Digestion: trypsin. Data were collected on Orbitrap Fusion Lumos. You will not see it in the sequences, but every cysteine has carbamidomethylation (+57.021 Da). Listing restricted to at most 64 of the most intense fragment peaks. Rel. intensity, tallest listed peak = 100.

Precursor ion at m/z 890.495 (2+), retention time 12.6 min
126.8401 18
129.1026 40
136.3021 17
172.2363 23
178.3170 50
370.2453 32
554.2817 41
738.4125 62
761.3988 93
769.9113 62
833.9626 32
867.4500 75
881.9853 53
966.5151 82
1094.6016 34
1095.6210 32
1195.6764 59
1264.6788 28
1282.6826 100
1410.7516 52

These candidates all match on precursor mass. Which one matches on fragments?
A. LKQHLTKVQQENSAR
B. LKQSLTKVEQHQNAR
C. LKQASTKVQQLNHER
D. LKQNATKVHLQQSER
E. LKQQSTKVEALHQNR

Answer: E (LKQQSTKVEALHQNR).

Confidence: 99%
Assignments:
- 1282.6826: y11
- 761.3988: y13-NH3^2
- 966.5151: y8
- 867.4500: y7
- 769.9113: y13^2
- 738.4125: y6
- 1195.6764: y10
- 881.9853: precursor-NH3^2
- 1410.7516: y12
- 554.2817: y4
- 1094.6016: y9
- 833.9626: y14^2
- 370.2453: b3
- 1095.6210: b10-H2O
- 1264.6788: y11-H2O